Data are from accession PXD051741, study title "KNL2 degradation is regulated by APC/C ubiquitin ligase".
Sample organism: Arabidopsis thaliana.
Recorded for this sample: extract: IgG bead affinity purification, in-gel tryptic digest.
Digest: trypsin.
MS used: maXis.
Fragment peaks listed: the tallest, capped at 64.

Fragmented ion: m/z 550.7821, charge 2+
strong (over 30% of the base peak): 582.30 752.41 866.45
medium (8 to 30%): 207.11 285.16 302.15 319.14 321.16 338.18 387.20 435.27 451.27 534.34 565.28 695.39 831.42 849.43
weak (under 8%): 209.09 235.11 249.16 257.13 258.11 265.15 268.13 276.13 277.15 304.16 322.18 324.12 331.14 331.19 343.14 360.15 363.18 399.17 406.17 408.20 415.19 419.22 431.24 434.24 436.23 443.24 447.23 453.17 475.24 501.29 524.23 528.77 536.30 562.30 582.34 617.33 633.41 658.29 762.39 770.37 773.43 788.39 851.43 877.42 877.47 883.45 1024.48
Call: SFNGIMLYR, secure, 99%
Chemical formula: C50H77N13O13S
Calculated mass: 1099.5485 Da
Mass error: +1.1 ppm
Matched intensity: 65%
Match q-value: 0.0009
Peptide ends: one end was not made by the enzyme
Order not shown by the fragments: S1-F2, Y8-R9
Peak annotations:
207.11: a2
235.11: b2
285.16: NGI internal
302.15: GIM internal
319.14: FNG internal
321.16: a3
331.14: b3-H2O
338.18: y2
406.17: b4
434.24: y3-NH3
451.27: y3
565.28: y4-NH3
582.30: y4
695.39: y5
752.41: y6
849.43: y7-NH3
866.45: y7